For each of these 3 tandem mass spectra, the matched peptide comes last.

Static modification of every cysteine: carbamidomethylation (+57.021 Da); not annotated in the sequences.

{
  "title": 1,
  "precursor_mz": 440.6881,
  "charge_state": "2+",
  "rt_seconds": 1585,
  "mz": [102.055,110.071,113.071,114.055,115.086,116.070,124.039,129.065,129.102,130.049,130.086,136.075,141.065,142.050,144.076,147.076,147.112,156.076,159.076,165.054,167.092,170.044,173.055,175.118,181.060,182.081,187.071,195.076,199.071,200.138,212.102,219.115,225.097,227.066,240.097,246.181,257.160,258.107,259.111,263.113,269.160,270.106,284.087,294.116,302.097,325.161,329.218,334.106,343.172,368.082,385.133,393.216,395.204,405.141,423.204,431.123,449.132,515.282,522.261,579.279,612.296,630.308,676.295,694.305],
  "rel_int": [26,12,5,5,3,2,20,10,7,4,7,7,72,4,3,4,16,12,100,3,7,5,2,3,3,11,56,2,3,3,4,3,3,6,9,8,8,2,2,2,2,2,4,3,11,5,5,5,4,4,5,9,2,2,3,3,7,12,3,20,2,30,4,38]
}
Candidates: {"GEDGEM[Oxidation]VK": "99%"}
Formula: C34H57N9O16S
Residues the ladder does not order: G1-E2
Annotation:
  102.055 immonium E
  129.102 y1-H2O
  130.086 y1-NH3
  147.112 y1
  159.076 a2
  173.055 DG internal
  187.071 b2
  246.181 y2
  284.087 b3-H2O
  302.097 b3
  329.218 y3-CH4SO
  334.106 GEM[Oxidation] internal
  393.216 y3
  449.132 DGEM[Oxidation] internal
  515.282 y5-CH4SO
  522.261 y4
  579.279 y5
  630.308 y6-CH4SO
  676.295 y6-H2O
  694.305 y6

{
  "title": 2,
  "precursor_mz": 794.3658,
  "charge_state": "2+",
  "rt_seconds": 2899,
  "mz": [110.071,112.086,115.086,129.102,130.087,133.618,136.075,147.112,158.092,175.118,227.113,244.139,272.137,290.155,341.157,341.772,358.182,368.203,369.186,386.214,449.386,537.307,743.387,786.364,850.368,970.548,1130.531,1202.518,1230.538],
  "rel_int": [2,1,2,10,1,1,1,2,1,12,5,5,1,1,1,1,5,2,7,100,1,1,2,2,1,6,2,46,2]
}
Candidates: {"SRNPGSSCIGADPNR": "90%"}
Formula: C61H102N24O24S
Residues the ladder does not order: S1-R2, P4-D12, P13-N14
Annotation:
  112.086 immonium R-NH3
  158.092 y1-NH3
  175.118 y1
  227.113 b2-NH3
  244.139 b2
  272.137 y2-NH3
  341.157 b3-NH3
  358.182 b3
  368.203 y3-H2O
  369.186 y3-NH3
  386.214 y3
  1202.518 b12
  1230.538 y12

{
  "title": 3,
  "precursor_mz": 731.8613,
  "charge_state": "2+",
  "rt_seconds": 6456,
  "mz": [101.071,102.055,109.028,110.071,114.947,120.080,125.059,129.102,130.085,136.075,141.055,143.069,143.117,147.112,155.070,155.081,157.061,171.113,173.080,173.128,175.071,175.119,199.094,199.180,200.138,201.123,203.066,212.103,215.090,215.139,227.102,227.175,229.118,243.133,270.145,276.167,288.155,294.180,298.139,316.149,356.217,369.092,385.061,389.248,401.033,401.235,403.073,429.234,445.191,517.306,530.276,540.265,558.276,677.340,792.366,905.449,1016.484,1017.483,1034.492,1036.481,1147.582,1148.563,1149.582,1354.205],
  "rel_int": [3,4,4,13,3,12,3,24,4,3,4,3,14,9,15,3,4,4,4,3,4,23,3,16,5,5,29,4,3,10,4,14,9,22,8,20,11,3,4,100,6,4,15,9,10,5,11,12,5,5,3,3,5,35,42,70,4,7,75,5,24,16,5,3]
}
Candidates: {"SDLLELDCQLTR": "99%"}
Formula: C60H103N17O23S
Residues the ladder does not order: S1-D2
Annotation:
  101.071 immonium Q
  102.055 immonium E
  175.071 a2
  175.119 y1
  199.180 LL-CO internal
  201.123 DL-CO internal
  203.066 b2
  215.139 LT internal
  227.175 LL internal
  229.118 DL internal
  243.133 LE internal
  276.167 y2
  288.155 a3
  298.139 b3-H2O
  316.149 b3
  356.217 LLE internal
  389.248 y3
  429.234 b4
  517.306 y4
  540.265 b5-H2O
  558.276 b5
  677.340 y5
  792.366 y6
  905.449 y7
  1016.484 y8-H2O
  1034.492 y8
  1147.582 y9

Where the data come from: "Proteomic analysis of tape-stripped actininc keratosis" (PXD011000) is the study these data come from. The biological source of the sample is Homo sapiens. The study evaluates tape stripping of the stratum corneum as a non-invasive way to profile the skin proteome in actinic keratosis. Tape strips from lesional and normal skin of five patients were analysed by label-free LC-MS/MS, each in two technical replicate injections. Digestion of the proteins employed trypsin. Spectra were acquired by HCD fragmentation; the instrument was Q Exactive.